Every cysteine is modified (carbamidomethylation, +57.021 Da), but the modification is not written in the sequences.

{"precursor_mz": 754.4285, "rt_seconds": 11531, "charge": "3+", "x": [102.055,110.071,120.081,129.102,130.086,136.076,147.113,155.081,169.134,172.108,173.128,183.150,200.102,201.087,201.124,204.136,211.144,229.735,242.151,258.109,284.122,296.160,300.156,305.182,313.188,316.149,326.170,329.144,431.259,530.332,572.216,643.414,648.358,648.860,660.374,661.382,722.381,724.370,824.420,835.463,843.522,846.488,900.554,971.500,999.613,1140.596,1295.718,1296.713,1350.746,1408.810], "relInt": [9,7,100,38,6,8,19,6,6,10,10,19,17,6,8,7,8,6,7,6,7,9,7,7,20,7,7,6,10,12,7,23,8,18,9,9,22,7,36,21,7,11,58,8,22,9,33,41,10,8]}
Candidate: QALQEAVILPVKFPQFFTGK
Probability correct: 99%
Other candidates: nothing close
Modifications: none
Formula: C109H169N25O27
Monoisotopic mass: 2260.2620 Da
Precursor mass error: +0.7 ppm
Share of listed intensity explained: 64%
Backbone bonds with an ion: 10 of 19
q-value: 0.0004
Measured neutral mass: 2260.264 Da
Stretches of unproven order: Q1-A2, Q4-E5, A6-I8, P10-K12, P14-F17
Interpreted peaks:
- 147.113: y1
- 204.136: y2
- 305.182: y3
- 824.420: y7
- 971.500: y8
- 1295.718: y11
- 648.358: y11^2
- 1408.810: y12
- 846.488: y15^2
- 200.102: b2
- 313.188: b3
- 129.102: y1-18
- 130.086: y1-17
- 296.160: b3-17
- 722.381: b7-18
- 835.463: b8-18
- 172.108: a2
- 183.150: LP-28 internal
- 201.087: EA internal
- 211.144: LP internal
- 242.151: LQ internal
- 258.109: QE internal
- 300.156: EAV internal
- 329.144: QEA internal
- 102.055: immonium E
- 120.081: immonium F
- 1296.713: y11+i

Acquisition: The digesting enzyme was trypsin. Data were collected on Q Exactive.